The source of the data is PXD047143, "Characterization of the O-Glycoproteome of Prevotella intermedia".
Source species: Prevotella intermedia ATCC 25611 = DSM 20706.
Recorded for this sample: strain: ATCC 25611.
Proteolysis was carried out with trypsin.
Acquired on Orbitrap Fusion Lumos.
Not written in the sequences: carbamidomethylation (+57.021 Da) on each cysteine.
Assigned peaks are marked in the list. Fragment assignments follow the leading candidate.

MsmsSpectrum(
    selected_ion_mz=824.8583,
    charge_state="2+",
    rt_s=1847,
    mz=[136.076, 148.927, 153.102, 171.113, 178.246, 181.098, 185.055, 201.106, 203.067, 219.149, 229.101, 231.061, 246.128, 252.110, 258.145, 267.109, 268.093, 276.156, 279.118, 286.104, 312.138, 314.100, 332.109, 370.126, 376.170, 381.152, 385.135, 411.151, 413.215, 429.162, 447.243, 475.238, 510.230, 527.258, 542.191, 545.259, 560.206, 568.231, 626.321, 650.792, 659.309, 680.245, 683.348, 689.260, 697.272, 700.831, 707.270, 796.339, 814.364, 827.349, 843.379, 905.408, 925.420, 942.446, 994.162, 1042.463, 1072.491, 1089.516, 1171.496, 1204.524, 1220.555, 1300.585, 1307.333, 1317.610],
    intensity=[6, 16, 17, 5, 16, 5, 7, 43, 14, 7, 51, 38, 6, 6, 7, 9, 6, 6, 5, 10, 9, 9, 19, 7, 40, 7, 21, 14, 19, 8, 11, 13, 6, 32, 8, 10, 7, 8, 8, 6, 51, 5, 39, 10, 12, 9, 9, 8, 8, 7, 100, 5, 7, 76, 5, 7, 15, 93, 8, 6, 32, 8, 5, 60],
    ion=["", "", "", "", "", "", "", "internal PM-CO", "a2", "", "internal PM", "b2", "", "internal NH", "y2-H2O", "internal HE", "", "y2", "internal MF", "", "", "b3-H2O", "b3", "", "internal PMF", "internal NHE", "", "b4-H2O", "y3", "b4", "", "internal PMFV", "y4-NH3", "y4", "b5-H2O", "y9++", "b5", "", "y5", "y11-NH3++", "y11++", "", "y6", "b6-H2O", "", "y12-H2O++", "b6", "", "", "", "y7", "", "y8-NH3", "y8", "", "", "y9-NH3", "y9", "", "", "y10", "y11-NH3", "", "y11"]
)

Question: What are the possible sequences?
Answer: DDTPMFVCGVNHEK
Confidence in the match: secure

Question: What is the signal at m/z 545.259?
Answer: m/z 545.259 is labelled y9++, which refers to the last 9 residues (FVCGVNHEK), charge 2+.

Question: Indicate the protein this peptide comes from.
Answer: Glyceraldehyde-3-phosphate dehydrogenase (gap, A0A0S3UIF6), residues 129 to 142 (not unique: other genes encoding it, 1).

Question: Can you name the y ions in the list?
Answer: y2, y3, y4, y5, y6, y7, y8, y9, y10 and y11.

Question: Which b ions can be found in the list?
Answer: b2, b3, b4, b5 and b6.